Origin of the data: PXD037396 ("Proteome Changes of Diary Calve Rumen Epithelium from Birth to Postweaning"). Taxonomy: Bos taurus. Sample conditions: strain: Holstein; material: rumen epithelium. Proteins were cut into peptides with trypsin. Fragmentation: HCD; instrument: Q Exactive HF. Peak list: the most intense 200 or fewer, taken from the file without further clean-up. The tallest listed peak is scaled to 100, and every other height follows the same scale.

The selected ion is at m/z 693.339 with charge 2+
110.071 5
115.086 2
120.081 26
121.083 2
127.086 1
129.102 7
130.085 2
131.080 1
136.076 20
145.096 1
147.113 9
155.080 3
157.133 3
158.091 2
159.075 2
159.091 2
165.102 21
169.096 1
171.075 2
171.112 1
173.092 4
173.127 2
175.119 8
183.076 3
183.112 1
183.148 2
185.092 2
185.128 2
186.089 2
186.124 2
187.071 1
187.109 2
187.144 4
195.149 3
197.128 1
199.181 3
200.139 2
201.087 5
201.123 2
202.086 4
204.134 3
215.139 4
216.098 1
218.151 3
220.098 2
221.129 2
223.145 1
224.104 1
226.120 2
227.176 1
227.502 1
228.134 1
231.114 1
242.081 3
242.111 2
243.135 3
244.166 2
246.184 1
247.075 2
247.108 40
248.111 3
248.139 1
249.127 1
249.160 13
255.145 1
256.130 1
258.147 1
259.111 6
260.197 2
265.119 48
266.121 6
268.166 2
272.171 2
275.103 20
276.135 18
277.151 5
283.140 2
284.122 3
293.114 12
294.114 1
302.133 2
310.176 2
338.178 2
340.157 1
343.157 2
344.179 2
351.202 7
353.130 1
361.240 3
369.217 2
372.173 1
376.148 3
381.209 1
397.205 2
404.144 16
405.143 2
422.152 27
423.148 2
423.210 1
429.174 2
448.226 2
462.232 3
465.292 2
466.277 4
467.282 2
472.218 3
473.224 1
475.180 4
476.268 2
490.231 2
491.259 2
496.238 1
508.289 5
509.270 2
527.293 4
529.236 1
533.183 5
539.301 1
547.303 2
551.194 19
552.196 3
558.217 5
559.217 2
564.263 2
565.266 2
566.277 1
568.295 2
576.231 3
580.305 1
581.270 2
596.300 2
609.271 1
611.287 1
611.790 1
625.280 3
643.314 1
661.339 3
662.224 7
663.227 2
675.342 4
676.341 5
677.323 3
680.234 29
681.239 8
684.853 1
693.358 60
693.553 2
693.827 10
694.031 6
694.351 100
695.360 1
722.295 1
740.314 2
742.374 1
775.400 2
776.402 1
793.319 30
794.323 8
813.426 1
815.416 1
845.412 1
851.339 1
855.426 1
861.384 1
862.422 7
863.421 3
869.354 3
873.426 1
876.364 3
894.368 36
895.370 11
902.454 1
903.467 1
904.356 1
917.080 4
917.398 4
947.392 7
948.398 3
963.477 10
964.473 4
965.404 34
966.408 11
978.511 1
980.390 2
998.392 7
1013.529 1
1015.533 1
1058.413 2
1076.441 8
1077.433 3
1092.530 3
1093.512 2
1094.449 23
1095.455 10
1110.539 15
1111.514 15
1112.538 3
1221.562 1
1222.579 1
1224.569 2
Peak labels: 147.11 is y1+; 260.20 is y2+; 361.24 is y3+; 476.27 is y4+; 547.30 is y5+; 661.34 is y6+; 775.40 is y7+; 862.42 is y8+; 963.48 is y9+; 1110.54 is y10+; 276.14 is b2+; 423.21 is b3+; 611.29 is b5+; 129.10 is y1-H2O+; 130.09 is y1-NH3+; 845.41 is y8-NH3+; 1092.53 is y10-H2O+; 1093.51 is y10-NH3+; 259.11 is b2-NH3+; 1221.56 is b11-H2O+; 248.14 is a2+; 120.08 is immonium F; 121.08 is immonium F isotope; 776.40 is y7+ isotope; 863.42 is y8+ isotope; 964.47 is y9+ isotope
Likeliest peptide: FQFTSNNADTIK (90%)
Modified residues: none | Theoretical neutral mass: 1384.6623 Da | Observed mass: 1384.663 Da | Order not shown by the fragments: F1-Q2